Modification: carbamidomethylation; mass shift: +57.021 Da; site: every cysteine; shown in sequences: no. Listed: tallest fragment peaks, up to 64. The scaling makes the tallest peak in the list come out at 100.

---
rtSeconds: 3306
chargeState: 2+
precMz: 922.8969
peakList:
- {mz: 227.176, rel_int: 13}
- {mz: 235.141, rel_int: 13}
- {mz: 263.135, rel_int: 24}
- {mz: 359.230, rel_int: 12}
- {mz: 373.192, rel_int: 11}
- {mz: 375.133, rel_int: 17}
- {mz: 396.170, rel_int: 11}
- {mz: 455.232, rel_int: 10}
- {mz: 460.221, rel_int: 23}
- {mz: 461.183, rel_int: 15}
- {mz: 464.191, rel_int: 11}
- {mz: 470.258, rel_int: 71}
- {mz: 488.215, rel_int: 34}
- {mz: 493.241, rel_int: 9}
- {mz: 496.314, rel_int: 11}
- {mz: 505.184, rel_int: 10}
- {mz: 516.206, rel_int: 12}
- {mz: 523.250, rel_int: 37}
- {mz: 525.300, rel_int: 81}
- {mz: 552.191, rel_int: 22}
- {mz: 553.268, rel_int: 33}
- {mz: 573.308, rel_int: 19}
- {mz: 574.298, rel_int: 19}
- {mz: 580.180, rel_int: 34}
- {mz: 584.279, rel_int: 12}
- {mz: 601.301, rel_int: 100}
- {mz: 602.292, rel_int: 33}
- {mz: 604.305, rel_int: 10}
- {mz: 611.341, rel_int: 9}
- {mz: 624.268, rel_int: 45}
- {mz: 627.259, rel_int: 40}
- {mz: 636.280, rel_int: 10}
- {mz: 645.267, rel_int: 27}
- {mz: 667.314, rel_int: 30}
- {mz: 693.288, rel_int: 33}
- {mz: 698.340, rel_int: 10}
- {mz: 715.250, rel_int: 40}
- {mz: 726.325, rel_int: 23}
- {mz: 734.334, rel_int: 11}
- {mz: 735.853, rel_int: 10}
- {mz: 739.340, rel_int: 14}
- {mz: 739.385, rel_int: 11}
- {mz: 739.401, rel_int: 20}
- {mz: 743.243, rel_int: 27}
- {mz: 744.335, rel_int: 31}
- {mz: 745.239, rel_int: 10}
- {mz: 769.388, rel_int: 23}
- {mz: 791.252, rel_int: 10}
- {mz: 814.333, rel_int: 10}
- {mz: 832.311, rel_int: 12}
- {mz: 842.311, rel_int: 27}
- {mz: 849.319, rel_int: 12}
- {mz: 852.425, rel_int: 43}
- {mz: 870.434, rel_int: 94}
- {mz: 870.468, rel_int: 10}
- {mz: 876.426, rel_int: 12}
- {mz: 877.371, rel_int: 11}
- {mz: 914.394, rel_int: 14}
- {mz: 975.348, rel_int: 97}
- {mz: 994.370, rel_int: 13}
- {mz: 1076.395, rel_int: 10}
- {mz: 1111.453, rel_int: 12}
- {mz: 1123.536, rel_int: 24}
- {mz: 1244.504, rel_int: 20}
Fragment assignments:
396.170: y3
624.268: y5
791.252: y6
975.348: y8
1076.395: y9
1244.504: y11
227.176: b2
470.258: b4
601.301: b5
698.340: b6
769.388: b7
870.434: b8
693.288: y6-H3PO4
877.371: y8-H3PO4
584.279: b5-NH3
852.425: b8-H2O
1123.536: b11-H3PO4
573.308: a5
914.394: parent-NH3++
235.141: internal-YV-CO
263.135: internal-YV
375.133: internal-DQM
488.215: internal-LDQM
580.180: internal-PSS[Phospho]PM
743.243: internal-PSS[Phospho]PMY
Likeliest peptide: ILDQMPATPSS[Phospho]PMYVD
Certainty: fairly confident
Runners-up: ILDQMPATPS[Phospho]SPMYVD, doubtful
Formula: C77H122N17O29PS2
Matched intensity: 52%
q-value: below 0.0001
From protein: Dual specificity mitogen-activated protein kinase kinase 4 (MAP2K4, P45985)
Protein positions: 384-399
Protein's organism: Homo sapiens
Precursor neutral mass: 1843.779 Da

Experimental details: Taxonomy: Homo sapiens. Proteolytic enzyme: trypsin. Instrument = autoflex.